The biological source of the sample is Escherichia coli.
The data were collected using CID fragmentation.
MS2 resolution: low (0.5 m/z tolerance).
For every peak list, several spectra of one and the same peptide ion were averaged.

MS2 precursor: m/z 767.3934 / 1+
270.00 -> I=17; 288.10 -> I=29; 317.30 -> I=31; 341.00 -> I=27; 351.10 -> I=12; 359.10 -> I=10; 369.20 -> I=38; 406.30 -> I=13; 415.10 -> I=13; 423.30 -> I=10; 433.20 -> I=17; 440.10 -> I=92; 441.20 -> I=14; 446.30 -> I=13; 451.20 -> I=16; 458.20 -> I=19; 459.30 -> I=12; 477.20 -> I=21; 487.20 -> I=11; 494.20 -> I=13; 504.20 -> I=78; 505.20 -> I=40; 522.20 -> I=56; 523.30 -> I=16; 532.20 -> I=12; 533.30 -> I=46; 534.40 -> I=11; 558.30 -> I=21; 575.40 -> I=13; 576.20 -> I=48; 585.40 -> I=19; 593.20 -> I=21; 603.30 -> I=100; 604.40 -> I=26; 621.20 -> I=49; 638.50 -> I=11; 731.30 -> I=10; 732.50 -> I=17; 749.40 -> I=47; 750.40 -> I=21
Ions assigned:
mz,ion
317.30,y3 +AVK
446.30,y4 +E
533.30,y5 +S
451.20,b4
522.20,b5 +A
621.20,b6 +V
433.20,b4-H2O
504.20,b5-H2O
603.30,b6-H2O
494.20,a5
749.40,precursor-H2O
523.30,b5 isotope
534.40,y5 isotope
604.40,b6-H2O isotope
Possible peptides:
  AYSEAVK - high, 99%
Mods: none
Explained intensity: 47%
Backbone bonds with an ion: 5 of 6
Source protein: Probable quinol monooxygenase YgiN (ygiN, P0ADU2)
Organism: Escherichia coli
Order taken from the database: A1-Y2